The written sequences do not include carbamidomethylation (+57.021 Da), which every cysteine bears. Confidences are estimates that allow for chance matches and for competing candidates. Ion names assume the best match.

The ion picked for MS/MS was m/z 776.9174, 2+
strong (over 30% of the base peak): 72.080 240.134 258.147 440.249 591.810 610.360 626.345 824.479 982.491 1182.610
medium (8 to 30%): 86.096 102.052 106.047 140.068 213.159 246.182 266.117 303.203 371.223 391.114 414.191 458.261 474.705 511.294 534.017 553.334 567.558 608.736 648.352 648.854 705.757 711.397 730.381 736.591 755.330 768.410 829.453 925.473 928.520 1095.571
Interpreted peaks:
y2	246.182
y3	303.203
y5	511.294
y6	610.360
y9	925.473
y10	982.491
y11	1095.571
y12	1182.610
y12++	591.810
y13++	648.352
b3	258.147
b4	371.223
b5	458.261
b3-H2O	240.134
b5-H2O	440.249
b6-H2O	553.334
p-NH3++	768.410
internal VI	213.159
immonium V	72.080
immonium L/I	86.096
y13++ 13C	648.854
Leading candidate: GTVISIGEDAVAHGVK
Match confidence: 99%
Modified residues: none | Formula: C67H113N19O23 | Calculated mass: 1551.8257 Da | Mass error: -3.5 ppm | Matched intensity: 66% | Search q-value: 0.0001 | From protein: NAD(P)/FAD-dependent oxidoreductase (ndh, I3R533) | Observed mass: 1551.820 Da

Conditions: The sample originates from Haloferax mediterranei ATCC 33500. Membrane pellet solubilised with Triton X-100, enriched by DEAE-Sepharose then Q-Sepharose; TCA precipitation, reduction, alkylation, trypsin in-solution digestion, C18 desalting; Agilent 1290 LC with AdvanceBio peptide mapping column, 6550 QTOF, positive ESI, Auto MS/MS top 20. Proteins were digested with trypsin. Spectra were acquired by CID fragmentation.